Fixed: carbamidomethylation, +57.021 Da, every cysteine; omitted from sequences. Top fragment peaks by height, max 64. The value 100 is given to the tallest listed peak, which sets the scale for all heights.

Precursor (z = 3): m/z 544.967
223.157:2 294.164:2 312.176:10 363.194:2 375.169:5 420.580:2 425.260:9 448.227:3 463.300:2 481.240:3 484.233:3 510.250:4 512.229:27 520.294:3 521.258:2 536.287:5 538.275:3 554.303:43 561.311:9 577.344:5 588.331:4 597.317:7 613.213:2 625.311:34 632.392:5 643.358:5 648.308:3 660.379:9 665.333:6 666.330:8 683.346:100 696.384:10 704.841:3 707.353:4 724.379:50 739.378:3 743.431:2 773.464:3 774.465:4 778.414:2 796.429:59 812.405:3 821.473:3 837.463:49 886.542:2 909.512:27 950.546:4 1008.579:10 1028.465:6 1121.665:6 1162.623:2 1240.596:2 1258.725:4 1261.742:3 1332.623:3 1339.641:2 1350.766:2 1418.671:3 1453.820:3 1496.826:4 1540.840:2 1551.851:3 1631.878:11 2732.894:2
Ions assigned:
  683.346 y5
  796.429 y6
  724.379 b6
  837.463 b7
  554.303 y4
  625.311 b5
  909.512 y7
  512.229 b4
  312.176 y2
  1008.579 y8
  696.384 a6
  425.260 y3
  561.311 b5-CH4SO
  660.379 b6-CH4SO
  597.317 a5
  665.333 y5-H2O
  1121.665 y9
  375.169 b3
  536.287 y4-H2O
  1258.725 y10
  707.353 b6-NH3
  950.546 b8
  773.464 b7-CH4SO
  448.227 b4-CH4SO
  484.233 a4
  886.542 b8-CH4SO
  778.414 y6-H2O
  463.300 int. LHLV
  743.431 y12++
Top hit: M(+15.99)NLHLVLIEELHR
Assignment confidence: 99%

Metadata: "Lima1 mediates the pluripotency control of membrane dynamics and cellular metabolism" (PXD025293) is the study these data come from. The specimen is from Mus musculus. Proximity-biotinylated lysates (1 mg) digested with LysC/trypsin; biotinylated peptides enriched with anti-biotin antibody beads; C18 Stage tips; nanoElute C18 90 min gradient; timsTOF Pro positive mode PASEF. Recorded for this sample: treatment: proximity-dependent biotinylation of Lima1 interactors; extract: anti-biotin antibody enrichment of biotinylated peptides. enzyme=trypsin. MS used: timsTOF Pro. Charge deconvolution was applied to those fragments whose charge was readable.